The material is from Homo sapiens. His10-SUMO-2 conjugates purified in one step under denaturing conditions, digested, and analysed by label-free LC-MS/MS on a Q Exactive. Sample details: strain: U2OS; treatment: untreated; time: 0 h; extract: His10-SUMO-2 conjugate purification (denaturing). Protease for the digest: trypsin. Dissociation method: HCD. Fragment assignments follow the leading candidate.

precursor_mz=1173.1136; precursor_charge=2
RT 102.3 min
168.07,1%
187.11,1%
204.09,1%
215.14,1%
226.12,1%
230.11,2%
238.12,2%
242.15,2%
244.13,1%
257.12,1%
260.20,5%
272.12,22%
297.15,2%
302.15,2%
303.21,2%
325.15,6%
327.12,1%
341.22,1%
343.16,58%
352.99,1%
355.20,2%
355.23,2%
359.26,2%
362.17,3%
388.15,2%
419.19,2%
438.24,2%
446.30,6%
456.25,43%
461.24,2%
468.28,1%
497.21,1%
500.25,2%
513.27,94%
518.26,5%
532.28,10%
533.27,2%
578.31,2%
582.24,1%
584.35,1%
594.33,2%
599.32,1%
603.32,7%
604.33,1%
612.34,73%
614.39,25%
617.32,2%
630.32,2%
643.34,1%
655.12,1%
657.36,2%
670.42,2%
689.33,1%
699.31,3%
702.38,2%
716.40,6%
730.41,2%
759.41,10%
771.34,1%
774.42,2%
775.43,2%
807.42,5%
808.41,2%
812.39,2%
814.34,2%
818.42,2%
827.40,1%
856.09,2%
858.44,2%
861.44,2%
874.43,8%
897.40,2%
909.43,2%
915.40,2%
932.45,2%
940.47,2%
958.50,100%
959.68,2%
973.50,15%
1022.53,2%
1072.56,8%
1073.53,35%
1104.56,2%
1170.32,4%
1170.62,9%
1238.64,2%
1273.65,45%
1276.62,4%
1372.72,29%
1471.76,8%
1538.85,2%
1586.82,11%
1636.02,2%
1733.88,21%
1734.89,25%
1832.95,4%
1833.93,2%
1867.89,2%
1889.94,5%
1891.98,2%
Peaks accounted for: 260.20 is y2+, 359.26 is y3+, 446.30 is y4+, 614.39 is y6+, 774.42 is y7+, 861.44 is y8+, 958.50 is y9+, 1073.53 is y10+, 1273.65 is y12+, 1372.72 is y13+, 1586.82 is y15+, 1733.88 is y16+, 1832.95 is y17+, 272.12 is b2+, 343.16 is b3+, 456.25 is b4+, 513.27 is b5+, 612.34 is b6+, 759.41 is b7+, 874.43 is b8+, 973.50 is b9+, 1072.56 is b10+, 858.44 is y16-H2O++, 325.15 is b3-H2O+, 438.24 is b4-H2O+, 594.33 is b6-H2O+, 244.13 is a2+, 187.11 is int SV, 242.15 is int ALG, 341.22 is int ALGV, 355.20 is int PASV, 355.23 is int IALG, 362.17 is int VFD, 419.19 is int GVFD, 461.24 is int VFDV, 468.28 is int PASVL, 1734.89 is y16+ isotope
Best candidate: [Carbamyl]-DIALGVFDVVVTDPSC[Carbamidomethyl]PASVLK (almost certain, 99%)
Calculated monoisotopic mass: 2344.1984 Da
Precursor error: +6.1 ppm
Explained intensity: 82%
Cleavages seen: 17 of 21
Protein: TP53-binding protein 1 (TP53BP1, Q12888)
Residues: 1911-1932
Taxon: Homo sapiens
Residues whose order the peaks leave open: D1-I2, V11-T12, P17-A18, L21-K22